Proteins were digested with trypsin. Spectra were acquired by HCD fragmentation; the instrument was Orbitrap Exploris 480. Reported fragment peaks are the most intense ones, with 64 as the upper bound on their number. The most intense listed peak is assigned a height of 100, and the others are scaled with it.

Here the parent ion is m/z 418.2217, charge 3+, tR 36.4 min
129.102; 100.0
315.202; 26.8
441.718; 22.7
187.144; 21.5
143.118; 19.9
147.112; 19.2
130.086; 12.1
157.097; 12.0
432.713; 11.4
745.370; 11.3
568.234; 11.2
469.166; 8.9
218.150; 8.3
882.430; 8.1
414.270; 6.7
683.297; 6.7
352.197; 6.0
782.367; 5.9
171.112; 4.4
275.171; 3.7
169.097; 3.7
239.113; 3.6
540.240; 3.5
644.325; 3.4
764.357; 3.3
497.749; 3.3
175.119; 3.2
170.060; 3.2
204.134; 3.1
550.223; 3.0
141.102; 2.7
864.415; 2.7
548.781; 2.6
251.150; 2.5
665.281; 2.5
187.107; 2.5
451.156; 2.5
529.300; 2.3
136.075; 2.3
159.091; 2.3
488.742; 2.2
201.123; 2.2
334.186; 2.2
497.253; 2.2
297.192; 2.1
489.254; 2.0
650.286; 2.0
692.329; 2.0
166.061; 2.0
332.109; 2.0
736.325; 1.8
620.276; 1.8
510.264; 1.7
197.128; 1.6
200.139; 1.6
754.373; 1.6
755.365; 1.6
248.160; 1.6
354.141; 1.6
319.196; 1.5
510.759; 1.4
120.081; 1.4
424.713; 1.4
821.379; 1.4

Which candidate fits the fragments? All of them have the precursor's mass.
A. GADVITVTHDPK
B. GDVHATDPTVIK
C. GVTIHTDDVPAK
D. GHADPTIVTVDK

Candidate C, GVTIHTDDVPAK. Looking at matched b and y ions, we get 1 for A, 1 for B, 11 for C and 2 for D.

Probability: 99%
Assigned peaks: 129.102 a2, 315.202 y3, 441.718 y8²⁺, 147.112 y1, 130.086 y1-NH3, 157.097 b2, 432.713 y8-H2O²⁺, 745.370 y7, 469.166 int(HTDD), 218.150 y2, 882.430 y8, 414.270 y4, 352.197 int(TIH), 169.097 int(PA), 239.113 int(HT), 644.325 y6, 141.102 int(PA-CO), 864.415 y8-H2O, 548.781 y10²⁺, 251.150 int(IH), 529.300 y5, 201.123 y2-NH3, 334.186 int(TIH-H2O), 297.192 y3-H2O, 489.254 y9-H2O²⁺, 332.109 int(TDD), 197.128 int(VP), 200.139 y2-H2O, 354.141 int(HTD), 821.379 b8-H2O